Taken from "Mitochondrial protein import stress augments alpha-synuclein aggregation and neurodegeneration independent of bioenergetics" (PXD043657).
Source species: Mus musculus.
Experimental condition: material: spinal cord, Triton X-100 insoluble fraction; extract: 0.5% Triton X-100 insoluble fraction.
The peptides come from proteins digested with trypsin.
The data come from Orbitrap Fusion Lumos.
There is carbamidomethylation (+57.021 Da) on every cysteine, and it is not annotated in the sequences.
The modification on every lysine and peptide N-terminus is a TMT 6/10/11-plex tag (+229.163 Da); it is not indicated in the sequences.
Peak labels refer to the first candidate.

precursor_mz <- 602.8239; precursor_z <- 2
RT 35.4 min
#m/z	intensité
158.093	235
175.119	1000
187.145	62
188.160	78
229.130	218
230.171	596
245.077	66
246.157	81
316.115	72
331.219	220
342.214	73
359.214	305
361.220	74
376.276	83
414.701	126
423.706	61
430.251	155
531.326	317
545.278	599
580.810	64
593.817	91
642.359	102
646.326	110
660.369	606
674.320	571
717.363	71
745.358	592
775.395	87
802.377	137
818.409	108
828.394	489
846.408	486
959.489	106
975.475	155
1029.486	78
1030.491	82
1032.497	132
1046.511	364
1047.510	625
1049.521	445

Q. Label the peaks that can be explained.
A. 175.119: y1, 246.157: y2, 531.326: y5, 660.369: y6, 775.395: y7, 359.214: b1, 430.251: b2, 545.278: b3, 674.320: b4, 745.358: b5, 846.408: b6, 959.489: b7, 158.093: y1-17, 229.130: y2-17, 342.214: y3-17, 642.359: y6-18, 828.394: b6-18, 331.219: a1, 646.326: a4, 717.363: a5, 818.409: a6, 593.817: p-18^2, 245.077: int. DE, 316.115: int. ADE, 230.171: whole tag

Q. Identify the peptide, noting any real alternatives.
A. {"EADEATLAR": "high, 99%"}

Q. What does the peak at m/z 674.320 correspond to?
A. The m/z 674.320 peak is b4, meaning the first 4 residues (EADE), charge 1+.